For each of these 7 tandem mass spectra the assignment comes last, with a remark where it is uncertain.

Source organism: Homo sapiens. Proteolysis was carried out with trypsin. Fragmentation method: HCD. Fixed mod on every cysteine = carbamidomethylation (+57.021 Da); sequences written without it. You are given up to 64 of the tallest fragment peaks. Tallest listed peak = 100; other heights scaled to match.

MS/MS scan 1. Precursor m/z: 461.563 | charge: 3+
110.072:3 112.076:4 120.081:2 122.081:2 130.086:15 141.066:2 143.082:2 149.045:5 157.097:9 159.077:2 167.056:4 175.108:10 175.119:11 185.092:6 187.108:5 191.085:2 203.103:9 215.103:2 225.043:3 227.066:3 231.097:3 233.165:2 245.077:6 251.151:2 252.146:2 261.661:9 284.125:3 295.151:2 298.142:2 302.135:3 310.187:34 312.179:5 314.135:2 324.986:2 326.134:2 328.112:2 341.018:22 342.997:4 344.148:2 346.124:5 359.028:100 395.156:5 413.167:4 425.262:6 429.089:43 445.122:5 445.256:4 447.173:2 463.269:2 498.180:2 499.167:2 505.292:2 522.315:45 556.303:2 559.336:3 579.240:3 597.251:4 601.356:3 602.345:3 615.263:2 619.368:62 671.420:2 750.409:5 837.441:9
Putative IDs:
1. TTEDVSMPPLHR (confidence 0.99)
Protein's organism: Homo sapiens
Peaks accounted for: y5 = 619.368; y4 = 522.315; y5^2+ = 310.187; y1 = 175.119; a2 = 175.108; b2 = 203.103; y4^2+ = 261.661; y7 = 837.441; b2-H2O = 185.092; internal ED = 245.077; y3 = 425.262; internal VS = 187.108; y6 = 750.409; internal TED = 346.124; y2 = 312.179; internal PPLH = 445.256; immonium H = 110.072; y5-NH3 = 602.345; internal ED-H2O = 227.066; internal DVS = 302.135; internal DVS-H2O = 284.125; internal TE = 231.097; y4-NH3 = 505.292; internal DV = 215.103; b4 = 447.173; internal EDV-H2O = 326.134; y2-NH3 = 295.151; internal EDV = 344.148; b3-H2O = 314.135; internal TED-H2O = 328.112; internal LH = 251.151; b6-H2O = 615.263

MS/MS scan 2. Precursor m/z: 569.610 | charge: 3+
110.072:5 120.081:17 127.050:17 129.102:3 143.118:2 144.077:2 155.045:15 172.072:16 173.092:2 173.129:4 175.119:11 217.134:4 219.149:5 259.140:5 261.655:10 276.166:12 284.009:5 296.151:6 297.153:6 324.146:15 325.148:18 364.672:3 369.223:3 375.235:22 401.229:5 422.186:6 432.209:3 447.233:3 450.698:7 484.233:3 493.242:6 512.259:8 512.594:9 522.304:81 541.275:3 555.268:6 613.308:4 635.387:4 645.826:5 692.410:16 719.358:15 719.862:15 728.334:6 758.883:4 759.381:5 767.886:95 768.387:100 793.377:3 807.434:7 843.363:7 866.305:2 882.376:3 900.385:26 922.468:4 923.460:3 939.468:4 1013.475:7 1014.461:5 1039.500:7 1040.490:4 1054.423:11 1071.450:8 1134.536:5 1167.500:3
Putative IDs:
1. GN[+0.9840]PFRPDDDGIFVTR (confidence 0.80)
2. GNPFRPDDDGIFVTR selected as M+1 (confidence 0.20)
Deamidation and a 13C precursor both add about 1 Da.
Protein's organism: Homo sapiens
Peaks accounted for (top candidate): y13^2+ isotope = 768.387; y13^2+ = 767.886; y4 = 522.304; b8 = 900.385; y3 = 375.235; immonium F = 120.081; y6 = 692.410; y12^2+ isotope = 719.862; y12^2+ = 719.358; b2-H2O = 155.045; y2 = 276.166; b10-H2O = 1054.423; y1 = 175.119; y4^2+ = 261.655; y13^3+ isotope = 512.594; y13^3+ = 512.259; b8^2+ = 450.698; y7 = 807.434; b5-H2O = 555.268; internal PFRPDD = 728.334; y10 = 1134.536; y13-H2O^2+ isotope = 759.381; y11^2+ = 645.826; internal PFR = 401.229; y2-NH3 = 259.140; internal PFRPD = 613.308; y13-H2O^2+ = 758.883; y5 = 635.387; y8 = 922.468; b8-H2O = 882.376; b11-H2O = 1167.500

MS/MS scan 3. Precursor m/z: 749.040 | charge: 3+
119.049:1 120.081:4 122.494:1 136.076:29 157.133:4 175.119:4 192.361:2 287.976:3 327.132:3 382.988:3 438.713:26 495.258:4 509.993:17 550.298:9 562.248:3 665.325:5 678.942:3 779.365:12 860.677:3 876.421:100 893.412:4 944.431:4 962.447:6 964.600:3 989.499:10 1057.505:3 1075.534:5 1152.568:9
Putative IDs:
1. ALSELTYDSLYLPNDFVER (confidence 0.90)
Protein's organism: Homo sapiens
Peaks accounted for: y7 = 876.421; immonium Y = 136.076; y7^2+ = 438.713; y6 = 779.365; y8 = 989.499; y9 = 1152.568; y4 = 550.298; b9-H2O = 962.447; y5 = 665.325; b10-H2O = 1075.534; immonium F = 120.081; a2 = 157.133; y8^2+ = 495.258; y1 = 175.119; internal PND = 327.132

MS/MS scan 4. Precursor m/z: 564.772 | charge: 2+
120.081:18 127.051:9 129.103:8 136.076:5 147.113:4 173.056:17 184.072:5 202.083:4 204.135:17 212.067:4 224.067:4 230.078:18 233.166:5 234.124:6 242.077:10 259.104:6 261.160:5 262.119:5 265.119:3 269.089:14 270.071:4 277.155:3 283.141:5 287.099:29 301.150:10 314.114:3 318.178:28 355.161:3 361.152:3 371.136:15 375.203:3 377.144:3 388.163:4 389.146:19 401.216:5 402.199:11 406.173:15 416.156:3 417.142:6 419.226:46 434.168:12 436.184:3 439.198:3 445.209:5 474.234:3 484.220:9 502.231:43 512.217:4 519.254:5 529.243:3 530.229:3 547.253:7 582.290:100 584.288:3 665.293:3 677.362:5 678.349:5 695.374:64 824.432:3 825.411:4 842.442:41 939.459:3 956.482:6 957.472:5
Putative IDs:
1. GN[+0.9840]NFLYTNGK (confidence 0.99)
Protein's organism: Homo sapiens
Peaks accounted for: y5 = 582.290; y6 = 695.374; y4 = 419.226; y7 = 842.442; b3 = 287.099; y3 = 318.178; internal N[+0.9840]N = 230.078; immonium F = 120.081; y2 = 204.135; b2 = 173.056; a4 = 406.173; b3-H2O = 269.089; b4 = 434.168; y4-NH3 = 402.199; y3-NH3 = 301.150; y1-H2O = 129.103; b5 = 547.253; b4-NH3 = 417.142; y8 = 956.482; a3 = 259.104; internal NF-CO = 234.124; internal FL = 261.160; immonium Y = 136.076; y6-NH3 = 678.349; a5 = 519.254; y6-H2O = 677.362; y4-H2O = 401.216; internal FL-CO = 233.166; internal NF = 262.119; b3-NH3 = 270.071; y7-NH3 = 825.411; internal N[+0.9840]N-CO = 202.083; y1 = 147.113; y8-NH3 = 939.459; internal NFL = 375.203; b4-H2O = 416.156; b5-NH3 = 530.229; internal N[+0.9840]NF = 377.144; internal YTNG = 436.184; b5-H2O = 529.243; y7-H2O = 824.432; internal LY = 277.155; internal YT = 265.119

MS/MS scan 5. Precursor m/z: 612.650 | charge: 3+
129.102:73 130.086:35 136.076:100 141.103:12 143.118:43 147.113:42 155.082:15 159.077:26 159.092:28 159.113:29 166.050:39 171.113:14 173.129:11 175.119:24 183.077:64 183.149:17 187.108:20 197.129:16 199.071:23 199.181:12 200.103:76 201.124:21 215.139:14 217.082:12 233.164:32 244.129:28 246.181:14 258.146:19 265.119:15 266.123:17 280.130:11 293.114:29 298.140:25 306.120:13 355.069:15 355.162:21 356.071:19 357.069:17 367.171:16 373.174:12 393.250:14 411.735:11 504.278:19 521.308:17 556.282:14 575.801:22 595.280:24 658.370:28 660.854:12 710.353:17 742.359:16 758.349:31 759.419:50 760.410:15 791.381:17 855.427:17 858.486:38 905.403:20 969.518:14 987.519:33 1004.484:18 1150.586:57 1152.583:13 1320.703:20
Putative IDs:
1. AQESVGIYEVTHQFVK selected as M+1 (confidence 0.90)
Protein's organism: Homo sapiens
Peaks accounted for: immonium Y = 136.076; b2 = 200.103; y1-H2O = 129.102; b2-NH3 = 183.077; y9 = 1150.586; y6 = 759.419; internal GI-CO = 143.118; y1 = 147.113; y7 = 858.486; y1-NH3 = 130.086; y8 = 987.519; internal YE = 293.114; internal SV-CO = 159.113; internal SVG = 244.129; y5 = 658.370; internal ES-H2O = 199.071; y9^2+ = 575.801; internal VT = 201.124; internal SV = 187.108; y11 = 1320.703; y4-NH3 = 504.278; y4 = 521.308; internal HQ = 266.123; y3^2+ = 197.129; internal THQ = 367.171; internal YE-CO = 265.119; y2 = 246.181; y8-H2O = 969.518; y3 = 393.250; internal GI = 171.113; internal ES = 217.082; y11^2+ = 660.854; internal ESVG = 373.174; internal VT-CO = 173.129

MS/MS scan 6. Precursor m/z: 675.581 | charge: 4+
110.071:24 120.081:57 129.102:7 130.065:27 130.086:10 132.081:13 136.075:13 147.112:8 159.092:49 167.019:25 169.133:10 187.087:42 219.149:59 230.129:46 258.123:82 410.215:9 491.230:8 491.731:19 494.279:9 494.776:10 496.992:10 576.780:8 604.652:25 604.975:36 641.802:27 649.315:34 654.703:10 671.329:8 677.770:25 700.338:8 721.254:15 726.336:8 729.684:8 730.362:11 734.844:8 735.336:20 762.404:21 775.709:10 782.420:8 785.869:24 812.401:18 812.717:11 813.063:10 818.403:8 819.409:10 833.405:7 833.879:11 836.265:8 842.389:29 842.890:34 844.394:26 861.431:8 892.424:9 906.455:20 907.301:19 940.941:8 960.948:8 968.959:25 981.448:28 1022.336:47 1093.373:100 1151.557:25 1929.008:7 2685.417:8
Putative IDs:
1. FVQHHIGPVNTWMGLHDQNGPWK selected as M+1 (confidence 0.50)
2. FVQHHIGPVN[+0.9840]TWMGLHDQNGPWK (confidence 0.35)
Deamidation and a 13C precursor both add about 1 Da.
Protein's organism: Homo sapiens
Peaks accounted for (top candidate): a2 = 219.149; immonium F = 120.081; immonium W = 159.092; y14^2+ isotope = 842.890; b5 = 649.315; y14^2+ = 842.389; y8 = 981.448; y11^2+ = 641.802; y7 = 844.394; y17^2+ = 968.959; y10 = 1151.557; immonium H = 110.071; b6 = 762.404; y8^2+ isotope = 491.731; y14-NH3^2+ = 833.879; y1-NH3 = 130.086; b7^2+ = 410.215; y19^3+ = 729.684; y1 = 147.112; y12^2+ = 734.844; y12-NH3^2+ = 726.336; y8^2+ = 491.230; y1-H2O = 129.102

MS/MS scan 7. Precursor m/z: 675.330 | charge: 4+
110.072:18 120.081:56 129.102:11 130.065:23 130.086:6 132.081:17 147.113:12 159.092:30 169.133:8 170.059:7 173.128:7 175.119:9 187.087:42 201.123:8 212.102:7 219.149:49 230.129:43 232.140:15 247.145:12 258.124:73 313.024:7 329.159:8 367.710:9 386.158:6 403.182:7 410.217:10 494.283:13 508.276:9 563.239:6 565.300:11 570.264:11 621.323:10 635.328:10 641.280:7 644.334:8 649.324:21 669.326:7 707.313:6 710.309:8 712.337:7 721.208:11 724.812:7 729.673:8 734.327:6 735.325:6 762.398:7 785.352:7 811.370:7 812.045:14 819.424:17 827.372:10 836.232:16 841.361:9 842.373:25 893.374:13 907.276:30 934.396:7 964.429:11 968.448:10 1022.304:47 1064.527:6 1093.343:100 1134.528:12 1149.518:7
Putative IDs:
1. FVQHHIGPVNTWMGLHDQNGPWK (confidence 0.90)
Protein's organism: Homo sapiens
Peaks accounted for: immonium F = 120.081; a2 = 219.149; immonium W = 159.092; y14^2+ = 842.373; b5 = 649.324; immonium H = 110.072; b7 = 819.424; y10-NH3 = 1134.528; b2 = 247.145; y1 = 147.113; y8-NH3 = 964.429; y1-H2O = 129.102; b10^2+ = 565.300; a5 = 621.323; b7^2+ = 410.217; y7-NH3 = 827.372; b9^2+ = 508.276; b6 = 762.398; y6-NH3 = 712.337; internal QHH = 403.182; y13^2+ = 785.352; y1-NH3 = 130.086